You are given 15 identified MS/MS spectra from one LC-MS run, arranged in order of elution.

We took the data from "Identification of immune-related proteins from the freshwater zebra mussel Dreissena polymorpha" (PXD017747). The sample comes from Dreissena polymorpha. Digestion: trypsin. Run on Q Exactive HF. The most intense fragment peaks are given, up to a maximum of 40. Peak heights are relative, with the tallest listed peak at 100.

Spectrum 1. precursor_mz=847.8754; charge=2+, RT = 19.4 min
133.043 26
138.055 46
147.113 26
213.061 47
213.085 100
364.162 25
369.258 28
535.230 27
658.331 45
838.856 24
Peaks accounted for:
147.113 y1+
364.162 y3+
369.258 b3+
658.331 b5+
535.230 b9-NH3++
838.856 precursor-H2O++
133.043 imm C(cam)
Top candidate: RVIC[+57.0215]EGPNC[+57.0215]GTSGC[+57.0215]K
Est. probability: 0.90
Formula: C65H111N23O24S3
Calculated mass: 1693.7334 Da
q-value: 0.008

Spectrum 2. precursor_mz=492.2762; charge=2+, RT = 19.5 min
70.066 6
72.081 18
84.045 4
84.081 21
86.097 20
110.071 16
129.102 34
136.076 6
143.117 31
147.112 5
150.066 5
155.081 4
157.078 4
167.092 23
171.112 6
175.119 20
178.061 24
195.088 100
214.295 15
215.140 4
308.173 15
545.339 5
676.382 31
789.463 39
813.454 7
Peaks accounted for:
175.119 y1+
545.339 y4+
676.382 y5+
789.463 y6+
195.088 b2+
308.173 b3+
167.092 a2+
84.045 imm E-H2O
84.081 imm K-NH3
86.097 imm L/I
110.071 imm H
Top candidate: GHIMELKR
Est. probability: 0.98
Formula: C42H74N14O11S
Calculated mass: 982.5382 Da
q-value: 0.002

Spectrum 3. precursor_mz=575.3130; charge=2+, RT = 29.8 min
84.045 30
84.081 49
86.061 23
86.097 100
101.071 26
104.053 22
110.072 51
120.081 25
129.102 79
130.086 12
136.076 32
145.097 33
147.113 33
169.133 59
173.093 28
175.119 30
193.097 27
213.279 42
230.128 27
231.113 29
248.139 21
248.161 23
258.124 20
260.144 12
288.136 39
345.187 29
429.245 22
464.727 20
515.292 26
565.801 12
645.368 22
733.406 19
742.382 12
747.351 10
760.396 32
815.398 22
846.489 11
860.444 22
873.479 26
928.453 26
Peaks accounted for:
147.113 y1+
248.161 y2+
733.406 y6+
846.489 y7+
173.093 b2+
129.102 y1-H2O+
130.086 y1-NH3+
145.097 a2+
84.045 imm E-H2O
84.081 imm K-NH3
86.097 imm L/I
104.053 imm M
Top candidate: TAMLLKEDTK
Est. probability: 0.99
Formula: C49H88N12O17S
Calculated mass: 1148.6111 Da
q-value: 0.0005

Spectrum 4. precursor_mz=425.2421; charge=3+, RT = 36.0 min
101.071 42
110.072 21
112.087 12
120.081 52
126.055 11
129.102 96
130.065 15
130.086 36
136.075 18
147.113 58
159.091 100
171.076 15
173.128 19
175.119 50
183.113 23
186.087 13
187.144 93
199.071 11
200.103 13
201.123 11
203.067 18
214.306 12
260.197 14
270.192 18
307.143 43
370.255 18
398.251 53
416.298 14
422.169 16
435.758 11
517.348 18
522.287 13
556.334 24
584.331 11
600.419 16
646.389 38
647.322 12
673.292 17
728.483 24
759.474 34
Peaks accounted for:
175.119 y1+
416.298 y3+
517.348 y4+
646.389 y5+
759.474 y6+
201.123 b2+
435.758 y7-NH3++
183.113 b2-H2O+
173.128 a2+
101.071 imm Q
112.087 imm R-NH3
Top candidate: ISDAQIETLKR
Est. probability: 0.99
Formula: C54H96N16O19
Calculated mass: 1272.7038 Da
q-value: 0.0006

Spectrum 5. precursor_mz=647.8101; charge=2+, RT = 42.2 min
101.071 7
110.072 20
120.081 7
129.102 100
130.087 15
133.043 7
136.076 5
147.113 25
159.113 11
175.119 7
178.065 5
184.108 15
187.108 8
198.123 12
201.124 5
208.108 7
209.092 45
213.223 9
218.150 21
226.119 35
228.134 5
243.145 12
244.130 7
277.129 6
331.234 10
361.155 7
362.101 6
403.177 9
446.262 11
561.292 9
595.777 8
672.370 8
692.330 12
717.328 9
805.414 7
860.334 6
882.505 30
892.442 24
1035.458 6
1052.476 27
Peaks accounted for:
147.113 y1+
218.150 y2+
331.234 y3+
446.262 y4+
561.292 y5+
692.330 y6+
805.414 y7+
892.442 y8+
1052.476 y9+
243.145 b2+
403.177 b3+
129.102 y1-H2O+
130.087 y1-NH3+
201.124 y2-NH3+
1035.458 y9-NH3+
226.119 b2-NH3+
361.155 internal C[+57.0215]SL
362.101 internal MDD
133.043 imm C(cam)
Top candidate: NKC[+57.0215]SLMDDLAK
Est. probability: 0.99
Formula: C52H91N15O19S2
Calculated mass: 1293.6057 Da
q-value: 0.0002

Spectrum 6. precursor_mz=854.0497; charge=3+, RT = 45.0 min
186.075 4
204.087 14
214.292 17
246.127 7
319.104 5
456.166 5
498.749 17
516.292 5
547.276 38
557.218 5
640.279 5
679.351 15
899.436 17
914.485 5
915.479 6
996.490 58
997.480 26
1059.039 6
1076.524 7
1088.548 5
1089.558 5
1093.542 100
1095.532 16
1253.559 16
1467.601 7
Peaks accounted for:
516.292 y5+
679.351 y6+
899.436 y8+
996.490 y9+
498.749 y9++
1093.542 y10+
547.276 y10++
1253.559 y11+
319.104 b3+
456.166 b4+
557.218 b5+
1467.601 b12+
1076.524 y10-NH3+
Top candidate: C[+57.0215]GTHTGKYEC[+57.0215]LC[+57.0215]PPGYYGNGLR
Est. probability: 0.90
Formula: C109H162N32O34S3
Calculated mass: 2559.1093 Da
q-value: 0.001

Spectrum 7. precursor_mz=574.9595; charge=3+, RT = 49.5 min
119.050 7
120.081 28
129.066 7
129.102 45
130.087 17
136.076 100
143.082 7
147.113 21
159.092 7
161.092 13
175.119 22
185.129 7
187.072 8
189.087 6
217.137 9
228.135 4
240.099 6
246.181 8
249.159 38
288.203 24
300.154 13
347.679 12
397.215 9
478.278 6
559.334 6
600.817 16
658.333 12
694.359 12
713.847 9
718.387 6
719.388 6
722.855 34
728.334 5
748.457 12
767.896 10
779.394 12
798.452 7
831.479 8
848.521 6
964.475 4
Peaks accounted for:
147.113 y1+
246.181 y2+
694.359 y13++
767.896 y14++
189.087 b2+
129.102 y1-H2O+
130.087 y1-NH3+
161.092 a2+
120.081 imm F
Top candidate: TSFDLAAQRADDVSVK
Est. probability: 0.90
Formula: C73H119N21O27
Calculated mass: 1721.8584 Da
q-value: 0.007

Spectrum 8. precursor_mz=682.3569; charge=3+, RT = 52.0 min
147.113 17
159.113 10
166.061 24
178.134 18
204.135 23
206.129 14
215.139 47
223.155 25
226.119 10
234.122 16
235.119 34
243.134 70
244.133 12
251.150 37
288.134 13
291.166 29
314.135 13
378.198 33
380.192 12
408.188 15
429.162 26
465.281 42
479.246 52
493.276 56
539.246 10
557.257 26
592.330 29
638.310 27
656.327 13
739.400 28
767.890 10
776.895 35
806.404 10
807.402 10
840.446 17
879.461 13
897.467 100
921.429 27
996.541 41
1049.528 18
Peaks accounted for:
147.113 y1+
204.135 y2+
291.166 y3+
378.198 y4+
479.246 y5+
592.330 y6+
739.400 y7+
840.446 y8+
897.467 y9+
996.541 y10+
776.895 y15++
243.134 b2+
493.276 b4+
806.404 b7+
921.429 b8+
1049.528 b9+
879.461 y9-H2O+
767.890 y15-H2O++
215.139 a2+
465.281 a4+
223.155 internal IH-CO
235.119 internal HP
251.150 internal IH
314.135 internal PTD
380.192 internal EIH
429.162 internal PTDD
557.257 internal PTDDK
656.327 internal PTDDKV
807.402 b7+ M+1
Top candidate: LEIHPTDDKVGTFITSSGK
Est. probability: 0.99
Formula: C90H145N23O31
Calculated mass: 2044.0477 Da
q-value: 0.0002

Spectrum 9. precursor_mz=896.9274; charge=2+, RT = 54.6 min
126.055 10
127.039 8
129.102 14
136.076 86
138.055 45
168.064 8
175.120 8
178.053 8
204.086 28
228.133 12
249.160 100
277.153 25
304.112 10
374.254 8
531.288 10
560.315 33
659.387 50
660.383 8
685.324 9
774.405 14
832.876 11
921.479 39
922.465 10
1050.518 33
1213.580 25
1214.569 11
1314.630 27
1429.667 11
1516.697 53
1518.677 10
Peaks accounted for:
374.254 y3+
560.315 y5+
659.387 y6+
774.405 y7+
921.479 y8+
1050.518 y9+
1213.580 y10+
1314.630 y11+
1429.667 y12+
1516.697 y13+
277.153 b2+
129.102 y1-H2O+
249.160 a2+
304.112 internal SDT
136.076 imm Y
Top candidate: YLSDTYEFDVGEARK
Est. probability: 0.99
Formula: C80H117N19O28
Calculated mass: 1791.8315 Da
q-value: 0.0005

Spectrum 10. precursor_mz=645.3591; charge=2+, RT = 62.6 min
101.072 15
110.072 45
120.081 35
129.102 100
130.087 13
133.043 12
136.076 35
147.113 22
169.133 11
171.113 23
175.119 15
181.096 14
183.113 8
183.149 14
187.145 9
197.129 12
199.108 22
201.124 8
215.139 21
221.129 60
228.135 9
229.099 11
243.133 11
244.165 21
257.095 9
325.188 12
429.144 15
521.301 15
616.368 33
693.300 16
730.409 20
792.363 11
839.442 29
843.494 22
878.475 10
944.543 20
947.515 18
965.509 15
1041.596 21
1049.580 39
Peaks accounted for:
147.113 y1+
616.368 y6+
730.409 y7+
843.494 y8+
944.543 y9+
1041.596 y10+
521.301 y10++
129.102 y1-H2O+
130.087 y1-NH3+
221.129 a2+
325.188 internal INP
120.081 imm F
Top candidate: TFPTINPTTGLK
Est. probability: 0.99
Formula: C59H96N14O18
Calculated mass: 1288.7027 Da
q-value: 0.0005

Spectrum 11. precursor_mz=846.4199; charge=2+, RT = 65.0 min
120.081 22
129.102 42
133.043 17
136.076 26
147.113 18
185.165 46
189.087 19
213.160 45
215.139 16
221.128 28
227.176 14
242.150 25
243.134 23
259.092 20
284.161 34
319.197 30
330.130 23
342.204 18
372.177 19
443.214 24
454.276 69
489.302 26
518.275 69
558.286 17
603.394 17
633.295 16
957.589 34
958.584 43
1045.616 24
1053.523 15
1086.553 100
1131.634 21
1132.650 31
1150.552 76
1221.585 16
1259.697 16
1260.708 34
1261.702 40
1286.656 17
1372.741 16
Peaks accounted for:
518.275 y4+
633.295 y5+
1053.523 y9+
1150.552 y10+
1221.585 y11+
213.160 b2+
342.204 b3+
454.276 y4-CH4SO+
1086.553 y10-CH4SO+
185.165 a2+
330.130 internal EEA
372.177 internal LEE
443.214 internal LEEA
120.081 imm F
Top candidate: VLEEAPSSFVDPVM[+15.9949]R
Est. probability: 0.99
Formula: C74H118N18O25S
Calculated mass: 1690.8236 Da
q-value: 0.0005

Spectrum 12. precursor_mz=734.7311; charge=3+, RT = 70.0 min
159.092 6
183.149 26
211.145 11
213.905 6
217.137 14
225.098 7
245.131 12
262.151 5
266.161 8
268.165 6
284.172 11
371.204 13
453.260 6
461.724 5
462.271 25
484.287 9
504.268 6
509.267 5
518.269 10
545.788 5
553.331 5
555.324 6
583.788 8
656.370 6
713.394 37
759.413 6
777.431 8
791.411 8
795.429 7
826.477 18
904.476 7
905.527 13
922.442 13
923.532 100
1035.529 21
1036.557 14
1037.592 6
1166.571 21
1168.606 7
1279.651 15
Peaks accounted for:
284.172 y2+
371.204 y3+
484.287 y4+
555.324 y5+
656.370 y6+
713.394 y7+
826.477 y8+
923.532 y9+
462.271 y9++
791.411 b7+
922.442 b8+
461.724 b8++
1035.529 b9+
518.269 b9++
1166.571 b10+
583.788 b10++
1279.651 b11+
266.161 y2-H2O+
905.527 y9-H2O+
453.260 y9-H2O++
509.267 b9-H2O++
183.149 internal LP-CO
211.145 internal LP
217.137 internal ML-CO
225.098 internal SH
245.131 internal ML
268.165 internal PLG
553.331 internal PLGTAL
Top candidate: KKGDFNTMLMLPLGTALSHK
Est. probability: 0.99
Formula: C98H164N26O27S2
Calculated mass: 2201.1701 Da
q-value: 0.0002

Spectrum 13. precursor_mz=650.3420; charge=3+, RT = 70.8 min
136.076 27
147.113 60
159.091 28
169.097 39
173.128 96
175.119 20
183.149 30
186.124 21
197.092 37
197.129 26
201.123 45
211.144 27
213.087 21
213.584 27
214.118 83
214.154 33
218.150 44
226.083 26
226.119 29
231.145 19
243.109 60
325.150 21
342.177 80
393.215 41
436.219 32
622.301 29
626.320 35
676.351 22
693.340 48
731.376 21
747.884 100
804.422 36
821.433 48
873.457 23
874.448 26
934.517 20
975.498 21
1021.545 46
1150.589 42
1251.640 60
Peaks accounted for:
147.113 y1+
218.150 y2+
436.219 y4+
622.301 y5+
693.340 y6+
821.433 y7+
934.517 y8+
1021.545 y9+
1150.589 y10+
1251.640 y11+
626.320 y11++
747.884 y14++
804.422 y15++
214.118 b2+
342.177 b3+
201.123 y2-NH3+
197.092 b2-NH3+
325.150 b3-NH3+
186.124 a2+
243.109 internal NQ
159.091 imm W
Top candidate: VNQIGSVTESIKAWSMAK
Est. probability: 0.99
Formula: C85H141N23O27S
Calculated mass: 1948.0088 Da
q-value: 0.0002

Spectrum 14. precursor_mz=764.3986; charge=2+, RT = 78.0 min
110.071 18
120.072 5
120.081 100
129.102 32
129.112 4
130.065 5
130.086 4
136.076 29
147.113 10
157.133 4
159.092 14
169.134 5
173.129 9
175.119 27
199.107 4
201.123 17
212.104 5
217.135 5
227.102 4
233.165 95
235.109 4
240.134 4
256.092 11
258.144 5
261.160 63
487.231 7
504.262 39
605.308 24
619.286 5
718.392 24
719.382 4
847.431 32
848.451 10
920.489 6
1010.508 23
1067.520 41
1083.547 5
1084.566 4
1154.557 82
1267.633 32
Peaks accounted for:
175.119 y1+
504.262 y4+
605.308 y5+
718.392 y6+
847.431 y7+
1010.508 y8+
1067.520 y9+
1154.557 y10+
1267.633 y11+
261.160 b2+
487.231 y4-NH3+
233.165 a2+
173.129 internal LS-CO
199.107 internal TP
201.123 internal LS
240.134 internal LSG-H2O
258.144 internal LSG
120.081 imm F
129.112 imm R
136.076 imm Y
Top candidate: LFLSGYELTPTMR
Est. probability: 0.99
Formula: C70H110N16O20S
Calculated mass: 1526.7803 Da
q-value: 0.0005

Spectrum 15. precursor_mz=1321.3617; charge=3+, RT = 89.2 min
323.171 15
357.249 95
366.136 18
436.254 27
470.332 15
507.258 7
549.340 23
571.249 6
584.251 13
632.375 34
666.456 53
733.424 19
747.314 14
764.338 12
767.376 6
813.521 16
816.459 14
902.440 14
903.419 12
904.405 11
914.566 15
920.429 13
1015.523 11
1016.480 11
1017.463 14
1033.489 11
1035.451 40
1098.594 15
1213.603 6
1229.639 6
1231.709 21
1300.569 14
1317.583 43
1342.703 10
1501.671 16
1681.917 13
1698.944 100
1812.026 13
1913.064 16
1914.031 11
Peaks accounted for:
357.249 y3+
470.332 y4+
666.456 y6+
813.521 y7+
914.566 y8+
1698.944 y16+
1812.026 y17+
1913.064 y18+
764.338 b7+
920.429 b9+
1035.451 b10+
1317.583 b13+
1501.671 b15+
1681.917 y16-NH3+
584.251 b6-NH3+
747.314 b7-NH3+
1300.569 b13-NH3+
323.171 internal PPQ
436.254 internal PPQL
507.258 internal PSPPQ
549.340 internal PPQLI
571.249 internal PSNSAN
Top candidate: GVGNLC[+57.0215]YGVDPGQPSPPQLITLPSNSANTLTFPVIPLK
Est. probability: 0.90
Formula: C179H285N45O54S
Calculated mass: 3961.0659 Da
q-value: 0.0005